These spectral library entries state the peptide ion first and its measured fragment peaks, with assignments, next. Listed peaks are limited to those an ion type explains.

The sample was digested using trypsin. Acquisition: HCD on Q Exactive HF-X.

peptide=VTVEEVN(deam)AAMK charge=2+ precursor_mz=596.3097
- m/z:104.055 intensity:9 label:imm(M)
- m/z:129.104 intensity:9 label:y1-H2O
- m/z:130.088 intensity:6 label:y1-NH3
- m/z:147.115 intensity:17 label:y1
- m/z:173.131 intensity:100 label:a2
- m/z:183.115 intensity:40 label:b2-H2O
- m/z:201.126 intensity:81 label:b2
- m/z:229.122 intensity:22 label:internal VE
- m/z:259.096 intensity:4 label:internal EE
- m/z:278.156 intensity:10 label:y2
- m/z:282.185 intensity:24 label:b3-H2O
- m/z:330.170 intensity:6 label:internal TVE
- m/z:332.168 intensity:13 label:y3-NH3
- m/z:349.196 intensity:12 label:y3
- m/z:358.167 intensity:8 label:internal VEE
- m/z:420.234 intensity:17 label:y4
- m/z:429.242 intensity:3 label:b4
- m/z:459.213 intensity:3 label:internal TVEE
- m/z:496.250 intensity:3 label:y9++
- m/z:535.260 intensity:12 label:y5
- m/z:634.334 intensity:17 label:y6
- m/z:745.367 intensity:3 label:y7-H2O
- m/z:763.379 intensity:37 label:y7
- m/z:874.413 intensity:9 label:y8-H2O
- m/z:892.422 intensity:58 label:y8
- m/z:991.493 intensity:42 label:y9
- m/z:1092.548 intensity:16 label:y10
Match confidence: 95%

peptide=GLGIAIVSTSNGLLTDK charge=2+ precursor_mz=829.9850
- m/z:129.104 intensity:71 label:y1-H2O
- m/z:130.088 intensity:15 label:y1-NH3
- m/z:143.120 intensity:41 label:a2
- m/z:147.115 intensity:42 label:y1
- m/z:171.115 intensity:32 label:b2
- m/z:228.138 intensity:61 label:b3
- m/z:242.154 intensity:28 label:internal GIA
- m/z:313.228 intensity:54 label:a4
- m/z:341.223 intensity:35 label:b4
- m/z:363.193 intensity:21 label:y3
- m/z:384.266 intensity:58 label:a5
- m/z:412.261 intensity:57 label:b5
- m/z:476.279 intensity:25 label:y4
- m/z:497.353 intensity:28 label:a6
- m/z:525.351 intensity:19 label:b6
- m/z:646.384 intensity:14 label:y6
- m/z:847.467 intensity:21 label:y8
- m/z:948.512 intensity:31 label:y9
- m/z:1035.547 intensity:97 label:y10
- m/z:1134.617 intensity:100 label:y11
- m/z:1247.701 intensity:47 label:y12
- m/z:1318.741 intensity:62 label:y13
Match confidence: 99%